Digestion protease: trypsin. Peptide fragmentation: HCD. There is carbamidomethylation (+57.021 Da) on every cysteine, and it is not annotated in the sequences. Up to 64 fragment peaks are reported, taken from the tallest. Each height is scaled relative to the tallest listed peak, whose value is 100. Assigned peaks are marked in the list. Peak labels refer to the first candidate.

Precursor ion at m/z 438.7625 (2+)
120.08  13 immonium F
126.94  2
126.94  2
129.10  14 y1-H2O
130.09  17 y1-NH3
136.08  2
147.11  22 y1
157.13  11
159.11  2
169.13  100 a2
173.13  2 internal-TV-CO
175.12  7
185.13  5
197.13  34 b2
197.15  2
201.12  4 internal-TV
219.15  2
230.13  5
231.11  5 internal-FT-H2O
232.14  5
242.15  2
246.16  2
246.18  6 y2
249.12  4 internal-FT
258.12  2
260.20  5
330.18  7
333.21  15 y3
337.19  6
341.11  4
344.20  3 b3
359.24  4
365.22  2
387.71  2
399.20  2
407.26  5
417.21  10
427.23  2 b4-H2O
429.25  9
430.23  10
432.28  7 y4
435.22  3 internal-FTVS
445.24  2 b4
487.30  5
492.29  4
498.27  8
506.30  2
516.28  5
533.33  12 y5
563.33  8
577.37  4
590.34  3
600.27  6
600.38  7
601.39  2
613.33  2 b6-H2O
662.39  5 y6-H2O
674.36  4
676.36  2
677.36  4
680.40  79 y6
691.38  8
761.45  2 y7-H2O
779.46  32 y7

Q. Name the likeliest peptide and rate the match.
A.
  PVFTVSVK (99%)

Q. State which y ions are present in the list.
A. y1, y2, y3, y4, y5, y6 and y7.

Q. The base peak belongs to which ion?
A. What appears at m/z 169.13 is a2, namely the first 2 residues (PV), charge 1+, minus CO.

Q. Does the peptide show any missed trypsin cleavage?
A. No missed cleavages.